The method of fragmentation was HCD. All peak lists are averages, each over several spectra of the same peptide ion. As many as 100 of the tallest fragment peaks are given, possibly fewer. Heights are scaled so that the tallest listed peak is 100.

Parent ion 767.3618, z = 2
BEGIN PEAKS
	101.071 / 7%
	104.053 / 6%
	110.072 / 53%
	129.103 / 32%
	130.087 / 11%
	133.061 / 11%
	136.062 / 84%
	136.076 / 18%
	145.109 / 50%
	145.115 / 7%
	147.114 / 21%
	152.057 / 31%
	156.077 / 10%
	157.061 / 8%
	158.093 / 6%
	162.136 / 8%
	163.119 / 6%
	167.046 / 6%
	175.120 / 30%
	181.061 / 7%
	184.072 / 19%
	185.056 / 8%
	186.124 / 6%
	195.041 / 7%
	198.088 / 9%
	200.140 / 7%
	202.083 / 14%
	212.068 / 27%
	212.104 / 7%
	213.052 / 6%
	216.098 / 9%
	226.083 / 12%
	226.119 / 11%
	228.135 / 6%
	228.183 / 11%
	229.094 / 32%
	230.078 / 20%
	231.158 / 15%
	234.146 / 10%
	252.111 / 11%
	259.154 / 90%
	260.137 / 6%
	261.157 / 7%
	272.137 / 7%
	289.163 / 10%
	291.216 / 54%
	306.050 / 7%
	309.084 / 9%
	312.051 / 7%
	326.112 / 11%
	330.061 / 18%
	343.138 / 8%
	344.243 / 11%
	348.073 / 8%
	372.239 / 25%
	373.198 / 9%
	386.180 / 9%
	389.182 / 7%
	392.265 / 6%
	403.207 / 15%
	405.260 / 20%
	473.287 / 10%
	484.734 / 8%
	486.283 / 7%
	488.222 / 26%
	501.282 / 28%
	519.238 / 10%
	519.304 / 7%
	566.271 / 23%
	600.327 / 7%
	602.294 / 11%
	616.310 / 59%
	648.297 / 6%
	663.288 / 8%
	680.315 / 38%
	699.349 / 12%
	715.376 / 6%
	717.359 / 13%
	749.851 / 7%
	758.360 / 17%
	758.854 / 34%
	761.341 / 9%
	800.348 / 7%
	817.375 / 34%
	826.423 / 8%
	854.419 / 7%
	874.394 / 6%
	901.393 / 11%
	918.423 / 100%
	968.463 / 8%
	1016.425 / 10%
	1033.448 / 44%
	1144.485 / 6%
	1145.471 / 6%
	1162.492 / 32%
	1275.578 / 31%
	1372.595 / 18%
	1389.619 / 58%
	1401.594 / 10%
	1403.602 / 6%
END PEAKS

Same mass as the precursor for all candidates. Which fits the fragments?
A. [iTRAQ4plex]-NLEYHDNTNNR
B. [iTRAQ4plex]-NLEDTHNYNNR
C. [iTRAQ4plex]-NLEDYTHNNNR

Answer: B

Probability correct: 0.99
Matched peaks: {"immonium H": 110.072, "immonium Y": 136.076, "tag ion": 145.109, "y1-NH3": 158.093, "y1": 175.120, "int(NN)": 229.094, "a1": 231.158, "int(HN)": 252.111, "b1": 259.154, "y2-NH3": 272.137, "y2": 289.163, "a2": 344.243, "b2": 372.239, "y3-NH3": 386.180, "y3": 403.207, "a3": 473.287, "b7(2+)": 484.734, "b3": 501.282, "y4": 566.271, "b4": 616.310, "y5-NH3": 663.288, "y5": 680.315, "b5-H2O": 699.349, "b5": 717.359, "prec-H2O(2+)": 758.360, "prec-NH3(2+)": 758.854, "y6-NH3": 800.348, "y6": 817.375, "a6": 826.423, "b6": 854.419, "y7-NH3": 901.393, "y7": 918.423, "b7": 968.463, "y8-NH3": 1016.425, "y8": 1033.448, "y9-H2O": 1144.485, "y9-NH3": 1145.471, "y9": 1162.492, "y10": 1275.578}